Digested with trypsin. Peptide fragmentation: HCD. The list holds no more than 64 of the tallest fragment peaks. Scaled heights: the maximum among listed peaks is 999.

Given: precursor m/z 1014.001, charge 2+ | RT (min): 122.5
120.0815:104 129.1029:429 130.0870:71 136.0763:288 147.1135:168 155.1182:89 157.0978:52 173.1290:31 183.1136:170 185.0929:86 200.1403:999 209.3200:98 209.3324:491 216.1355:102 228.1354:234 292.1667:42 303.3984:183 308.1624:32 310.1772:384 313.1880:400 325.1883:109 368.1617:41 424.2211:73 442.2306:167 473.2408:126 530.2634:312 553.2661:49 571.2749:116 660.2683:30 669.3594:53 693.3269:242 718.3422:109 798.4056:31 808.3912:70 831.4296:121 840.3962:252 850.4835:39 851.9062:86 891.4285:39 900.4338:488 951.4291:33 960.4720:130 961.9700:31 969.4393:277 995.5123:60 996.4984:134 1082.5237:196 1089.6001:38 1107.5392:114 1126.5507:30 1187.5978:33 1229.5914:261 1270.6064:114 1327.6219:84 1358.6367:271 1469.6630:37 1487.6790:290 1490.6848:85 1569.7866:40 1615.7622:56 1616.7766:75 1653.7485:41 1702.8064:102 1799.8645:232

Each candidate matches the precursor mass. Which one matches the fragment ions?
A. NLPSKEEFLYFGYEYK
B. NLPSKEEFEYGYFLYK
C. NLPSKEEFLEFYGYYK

Final answer: C, NLPSKEEFLEFYGYYK. Match counts for b and y ions: 18 for A, 17 for B and 22 for C.

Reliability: 99%
Ion assignments: 120.0815 -> immonium F, 129.1029 -> y1-H2O, 130.0870 -> y1-NH3, 136.0763 -> immonium Y, 147.1135 -> y1, 157.0978 -> int. PS-CO, 185.0929 -> int. PS, 200.1403 -> a2, 216.1355 -> int. SK, 228.1354 -> b2, 292.1667 -> y2-H2O, 308.1624 -> b3-NH3, 310.1772 -> y2, 313.1880 -> int. PSK, 325.1883 -> b3, 368.1617 -> int. FYG, 442.2306 -> int. PSKE, 473.2408 -> y3, 530.2634 -> y4, 553.2661 -> int. LEFY, 571.2749 -> int. PSKEE, 669.3594 -> b6, 693.3269 -> y5, 718.3422 -> int. PSKEEF, 798.4056 -> b7, 808.3912 -> y12²⁺, 840.3962 -> y6, 851.9062 -> y13²⁺, 891.4285 -> y14-H2O²⁺, 900.4338 -> y14²⁺, 951.4291 -> y7-H2O, 969.4393 -> y7, 1082.5237 -> y8, 1187.5978 -> b10, 1229.5914 -> y9, 1358.6367 -> y10, 1469.6630 -> y11-H2O, 1487.6790 -> y11, 1615.7622 -> y12, 1616.7766 -> y12 M+1, 1702.8064 -> y13, 1799.8645 -> y14